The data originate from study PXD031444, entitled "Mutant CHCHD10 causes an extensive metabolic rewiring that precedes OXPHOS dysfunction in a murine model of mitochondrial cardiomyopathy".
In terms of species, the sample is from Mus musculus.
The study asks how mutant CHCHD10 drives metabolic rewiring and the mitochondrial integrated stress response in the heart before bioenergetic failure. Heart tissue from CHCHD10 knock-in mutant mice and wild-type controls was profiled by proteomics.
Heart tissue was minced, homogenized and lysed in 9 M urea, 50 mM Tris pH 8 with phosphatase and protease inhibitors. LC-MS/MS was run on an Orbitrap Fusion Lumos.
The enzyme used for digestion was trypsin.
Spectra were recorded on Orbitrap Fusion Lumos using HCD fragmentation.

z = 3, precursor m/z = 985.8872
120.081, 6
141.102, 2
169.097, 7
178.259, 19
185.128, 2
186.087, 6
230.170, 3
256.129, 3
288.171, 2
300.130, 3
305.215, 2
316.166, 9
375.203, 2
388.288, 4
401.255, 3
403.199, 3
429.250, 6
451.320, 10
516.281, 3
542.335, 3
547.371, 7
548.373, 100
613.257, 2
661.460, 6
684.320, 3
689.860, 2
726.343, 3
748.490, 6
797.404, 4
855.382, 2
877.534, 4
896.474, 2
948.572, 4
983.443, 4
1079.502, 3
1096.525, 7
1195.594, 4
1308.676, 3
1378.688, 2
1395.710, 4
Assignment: NANPSELEQIVLSPAFILAAESLPK[+304.2071] 99%
Elemental formula: C128[13C]7H220N30[15N]2O41
Monoisotopic mass: 2954.6289 Da
Matched intensity: 81%
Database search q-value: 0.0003
Protein match: Collagen alpha-3(VI) chain (Col6a3, E9PWQ3)
Position in protein: 976-1000
What each peak is:
451.320  y1
548.373  y2
661.460  y3
748.490  y4
877.534  y5
948.572  y6
186.087  b2
300.130  b3
613.257  b6
726.343  b7
855.382  b8
983.443  b9
1096.525  b10
1195.594  b11
1308.676  b12
1395.710  b13
1079.502  b10-NH3
1378.688  b13-NH3
141.102  PA-CO internal
169.097  PA internal
185.128  LA internal
256.129  SPA internal
316.166  PAF internal
403.199  SPAF internal
429.250  PAFI internal
542.335  PAFIL internal
684.320  PSELEQ internal
120.081  immonium F
305.215  whole tag